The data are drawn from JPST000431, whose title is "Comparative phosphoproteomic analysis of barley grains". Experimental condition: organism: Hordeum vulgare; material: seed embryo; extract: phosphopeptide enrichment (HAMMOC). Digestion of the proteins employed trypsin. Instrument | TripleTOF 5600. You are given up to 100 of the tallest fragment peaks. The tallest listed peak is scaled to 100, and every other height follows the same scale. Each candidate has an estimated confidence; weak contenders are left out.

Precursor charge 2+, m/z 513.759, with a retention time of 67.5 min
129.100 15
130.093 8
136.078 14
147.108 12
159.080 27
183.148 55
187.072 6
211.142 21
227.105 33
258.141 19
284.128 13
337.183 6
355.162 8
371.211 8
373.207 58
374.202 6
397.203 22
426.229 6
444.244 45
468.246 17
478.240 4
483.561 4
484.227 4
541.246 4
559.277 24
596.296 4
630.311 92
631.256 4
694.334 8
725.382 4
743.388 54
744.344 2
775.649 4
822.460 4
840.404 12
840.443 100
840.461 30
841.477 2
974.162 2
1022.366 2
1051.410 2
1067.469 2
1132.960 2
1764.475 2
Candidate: DAPIADAPEK (secure, 99%)
Molecular formula: C44H71N11O17
Monoisotopic mass: 1025.5029 Da
Explained intensity: 70%
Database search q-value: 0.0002
Measured neutral mass: 1025.503 Da
Order not shown by the fragments: D1-A2, P8-K10
Peak annotations:
m/z 183.15: internal PI-CO
m/z 187.07: b2
m/z 211.14: internal PI
m/z 258.14: y2-H2O
m/z 284.13: b3
m/z 355.16: internal ADAP
m/z 373.21: y3
m/z 397.20: b4
m/z 426.23: y4-H2O
m/z 444.24: y4
m/z 468.25: b5
m/z 559.28: y5
m/z 630.31: y6
m/z 725.38: y7-H2O
m/z 743.39: y7
m/z 840.44: y8